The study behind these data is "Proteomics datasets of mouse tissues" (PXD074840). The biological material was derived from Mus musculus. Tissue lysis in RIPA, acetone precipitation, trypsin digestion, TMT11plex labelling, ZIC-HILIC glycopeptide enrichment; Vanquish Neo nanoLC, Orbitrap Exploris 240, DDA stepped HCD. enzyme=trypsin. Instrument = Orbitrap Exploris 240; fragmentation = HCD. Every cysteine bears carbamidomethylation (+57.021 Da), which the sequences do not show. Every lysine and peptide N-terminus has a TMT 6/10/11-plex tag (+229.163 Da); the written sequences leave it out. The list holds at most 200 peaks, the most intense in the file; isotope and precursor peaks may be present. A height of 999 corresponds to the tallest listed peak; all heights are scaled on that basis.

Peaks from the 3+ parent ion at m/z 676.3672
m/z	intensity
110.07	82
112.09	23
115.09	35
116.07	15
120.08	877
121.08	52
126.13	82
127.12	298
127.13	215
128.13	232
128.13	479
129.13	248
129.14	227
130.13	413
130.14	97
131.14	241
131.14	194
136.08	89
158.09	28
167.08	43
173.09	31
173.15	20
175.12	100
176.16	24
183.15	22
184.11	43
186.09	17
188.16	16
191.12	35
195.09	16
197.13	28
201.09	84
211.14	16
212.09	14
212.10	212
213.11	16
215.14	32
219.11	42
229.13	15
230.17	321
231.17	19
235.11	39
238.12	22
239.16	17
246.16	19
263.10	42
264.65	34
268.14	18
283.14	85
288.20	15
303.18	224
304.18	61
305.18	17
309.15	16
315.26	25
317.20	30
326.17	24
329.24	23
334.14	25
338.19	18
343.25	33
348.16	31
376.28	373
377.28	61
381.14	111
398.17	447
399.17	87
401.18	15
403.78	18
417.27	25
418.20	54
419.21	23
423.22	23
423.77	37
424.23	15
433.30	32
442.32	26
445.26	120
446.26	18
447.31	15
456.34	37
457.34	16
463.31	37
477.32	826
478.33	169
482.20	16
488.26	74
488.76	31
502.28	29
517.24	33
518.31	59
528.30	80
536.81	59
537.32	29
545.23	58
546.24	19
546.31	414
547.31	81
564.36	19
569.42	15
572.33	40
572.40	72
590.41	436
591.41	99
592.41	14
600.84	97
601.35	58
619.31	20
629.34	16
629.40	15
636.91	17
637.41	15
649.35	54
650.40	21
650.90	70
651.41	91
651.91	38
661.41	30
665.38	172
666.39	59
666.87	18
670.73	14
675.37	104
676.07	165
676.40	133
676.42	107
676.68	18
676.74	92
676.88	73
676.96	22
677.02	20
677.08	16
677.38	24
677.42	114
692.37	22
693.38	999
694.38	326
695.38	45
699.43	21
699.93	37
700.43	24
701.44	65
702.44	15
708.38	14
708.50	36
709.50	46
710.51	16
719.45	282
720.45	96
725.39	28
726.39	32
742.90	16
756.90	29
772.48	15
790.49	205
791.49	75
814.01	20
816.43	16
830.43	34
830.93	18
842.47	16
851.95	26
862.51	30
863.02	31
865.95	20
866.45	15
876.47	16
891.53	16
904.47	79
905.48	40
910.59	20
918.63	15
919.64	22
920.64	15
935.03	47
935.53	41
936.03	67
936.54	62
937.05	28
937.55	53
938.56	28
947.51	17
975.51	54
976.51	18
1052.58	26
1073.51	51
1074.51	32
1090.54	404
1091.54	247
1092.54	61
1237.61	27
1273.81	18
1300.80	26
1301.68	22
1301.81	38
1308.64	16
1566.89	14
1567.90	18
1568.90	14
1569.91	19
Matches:
* SQTFPNADFAEITK (confidence 99%)
Monoisotopic mass: 2026.0777 Da | Error: +1.0 ppm | Backbone bonds with an ion: 12 of 13 | From protein: Albumin (Alb, P07724) | Protein positions: 244-257 | Neutral mass: 2026.080 Da
Labelled peaks: 376.28: y1, 477.32: y2, 239.16: y2^2, 590.41: y3, 719.45: y4, 790.49: y5, 937.55: y6, 1052.58: y7, 317.20: b1, 445.26: b2, 546.31: b3, 693.38: b4, 904.47: b6, 975.51: b7, 1090.54: b8, 1237.61: b9, 1308.64: b10, 572.40: y3-18, 701.44: y4-18, 772.48: y5-18, 528.30: b3-18, 1073.51: b8-17, 417.27: a2, 518.31: a3, 665.38: a4, 876.47: a6, 947.51: a7, 158.09: internal-NA-28, 173.09: internal-AE-28, 184.11: internal-PN-28, 186.09: internal-NA, 191.12: internal-FA-28, 197.13: internal-IT-18, 201.09: internal-AE, 212.10: internal-PN, 215.14: internal-IT, 219.11: internal-FA, 235.11: internal-DF-28, 263.10: internal-DF, 283.14: internal-PNA, 334.14: internal-ADF, 348.16: internal-FAE, 398.17: internal-PNAD, 545.23: internal-PNADF, 120.08: Imm-F, 230.17: intact tag, 126.13: tag reporter, 127.12: tag reporter, 127.13: tag reporter, 128.13: tag reporter, 128.13: tag reporter, 129.13: tag reporter, 129.14: tag reporter, 130.13: tag reporter, 130.14: tag reporter, 131.14: tag reporter, 131.14: tag reporter, 121.08: Imm-F 13C, 213.11: internal-PN 13C, 231.17: intact tag 13C, 377.28: y1 13C, 399.17: internal-PNAD 13C, 446.26: b2 13C, 478.33: y2 13C, 546.24: internal-PNADF 13C, 547.31: b3 13C, 591.41: y3 13C, 592.41: y3 13C2, 666.39: a4 13C, 694.38: b4 13C, 695.38: b4 13C2, 702.44: y4-18 13C, 720.45: y4 13C, 791.49: y5 13C, 905.48: b6 13C, 938.56: y6 13C, 976.51: b7 13C, 1074.51: b8-17 13C, 1091.54: b8 13C, 1092.54: b8 13C2